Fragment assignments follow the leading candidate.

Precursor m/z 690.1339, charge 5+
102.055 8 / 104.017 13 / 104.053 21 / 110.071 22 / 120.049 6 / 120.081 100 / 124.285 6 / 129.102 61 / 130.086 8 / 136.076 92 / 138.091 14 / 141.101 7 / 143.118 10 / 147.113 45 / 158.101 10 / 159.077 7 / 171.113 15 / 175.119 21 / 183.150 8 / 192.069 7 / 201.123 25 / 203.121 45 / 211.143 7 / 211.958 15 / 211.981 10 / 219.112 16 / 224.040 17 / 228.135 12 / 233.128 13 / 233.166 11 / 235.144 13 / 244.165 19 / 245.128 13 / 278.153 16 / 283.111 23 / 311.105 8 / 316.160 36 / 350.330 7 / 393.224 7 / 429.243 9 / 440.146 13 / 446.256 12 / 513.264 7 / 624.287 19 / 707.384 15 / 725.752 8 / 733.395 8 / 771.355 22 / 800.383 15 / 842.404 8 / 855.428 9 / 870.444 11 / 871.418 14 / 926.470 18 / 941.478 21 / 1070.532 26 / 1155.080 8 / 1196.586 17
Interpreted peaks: 102.055 (immonium E), 104.053 (immonium M), 110.071 (immonium H), 120.081 (immonium F), 129.102 (y1-H2O), 130.086 (y1-NH3), 136.076 (immonium Y), 147.113 (y1), 228.135 (int(AGV)), 800.383 (b8), 871.418 (b9), 1196.586 (b22++)
Possible sequences:
1) KAEEAGVDAVMLVTPYYNKPSQEGM[Oxidation]YQHFK (35%)
2) KAEEAGVDAVM[Oxidation]LVTPYYNKPSQEGMYQHFK (20%)
The fragments leave the site open.
Neutral mass: 3445.633 Da

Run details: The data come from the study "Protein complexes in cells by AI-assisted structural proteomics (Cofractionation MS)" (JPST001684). The sample is from Bacillus subtilis subsp. subtilis str. 168. The sample: strain: 168. Enzyme: trypsin. The instrument used was Q Exactive.